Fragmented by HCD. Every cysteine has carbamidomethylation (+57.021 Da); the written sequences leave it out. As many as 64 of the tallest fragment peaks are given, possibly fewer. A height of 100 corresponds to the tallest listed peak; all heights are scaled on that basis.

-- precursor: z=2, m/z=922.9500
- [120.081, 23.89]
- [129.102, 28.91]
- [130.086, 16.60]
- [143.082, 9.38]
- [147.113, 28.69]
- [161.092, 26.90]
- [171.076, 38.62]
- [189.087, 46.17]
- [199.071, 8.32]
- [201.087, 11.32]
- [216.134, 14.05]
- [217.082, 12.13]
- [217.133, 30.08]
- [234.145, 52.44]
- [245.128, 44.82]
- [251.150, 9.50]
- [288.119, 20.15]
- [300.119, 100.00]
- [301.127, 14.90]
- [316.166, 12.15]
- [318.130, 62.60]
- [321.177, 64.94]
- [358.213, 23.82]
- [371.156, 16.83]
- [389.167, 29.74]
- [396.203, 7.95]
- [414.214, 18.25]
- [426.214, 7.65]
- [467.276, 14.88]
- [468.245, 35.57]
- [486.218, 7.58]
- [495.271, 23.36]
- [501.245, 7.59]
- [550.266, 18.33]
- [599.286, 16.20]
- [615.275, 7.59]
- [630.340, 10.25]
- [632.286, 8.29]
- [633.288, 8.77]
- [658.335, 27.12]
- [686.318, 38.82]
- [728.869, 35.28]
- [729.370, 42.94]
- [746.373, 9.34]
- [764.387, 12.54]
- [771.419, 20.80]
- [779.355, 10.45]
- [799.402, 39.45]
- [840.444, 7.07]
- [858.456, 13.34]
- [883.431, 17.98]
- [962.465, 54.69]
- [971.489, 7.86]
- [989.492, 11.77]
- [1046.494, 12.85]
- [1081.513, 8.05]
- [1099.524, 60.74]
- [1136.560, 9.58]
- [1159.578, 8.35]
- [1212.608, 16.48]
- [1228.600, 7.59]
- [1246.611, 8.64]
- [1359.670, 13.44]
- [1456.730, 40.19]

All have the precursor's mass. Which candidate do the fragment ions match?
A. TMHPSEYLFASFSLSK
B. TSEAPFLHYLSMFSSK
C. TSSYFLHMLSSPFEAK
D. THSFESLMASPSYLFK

Answer: B, TSEAPFLHYLSMFSSK. Per candidate, the matched b and y ions number 2 for A, 25 for B, 2 for C and 1 for D.

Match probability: 99%
Peak labels:
120.081  imm(F)
129.102  y1-H2O
130.086  y1-NH3
147.113  y1
161.092  a2
171.076  b2-H2O
189.087  b2
199.071  int(SE-H2O)
201.087  int(EA)
216.134  y2-H2O
217.082  int(SE)
217.133  int(PF-CO)
234.145  y2
245.128  int(PF)
251.150  int(LH)
288.119  int(SEA)
300.119  b3-H2O
301.127  int(HY)
316.166  int(APF)
318.130  b3
321.177  y3
358.213  int(PFL)
371.156  b4-H2O
389.167  b4
414.214  int(LHY)
468.245  y4
486.218  b5
495.271  int(PFLH)
501.245  int(HYLS)
550.266  y9²⁺
599.286  y5
615.275  b6-H2O
633.288  b6
658.335  int(PFLHY)
686.318  y6
728.869  y12²⁺
729.370  y12²⁺ isotope
746.373  b7
764.387  y13²⁺
771.419  int(PFLHYL)
799.402  y7
883.431  b8
962.465  y8
1046.494  b9
1081.513  y9-H2O
1099.524  y9
1159.578  b10
1212.608  y10
1228.600  b11-H2O
1246.611  b11
1359.670  y11
1456.730  y12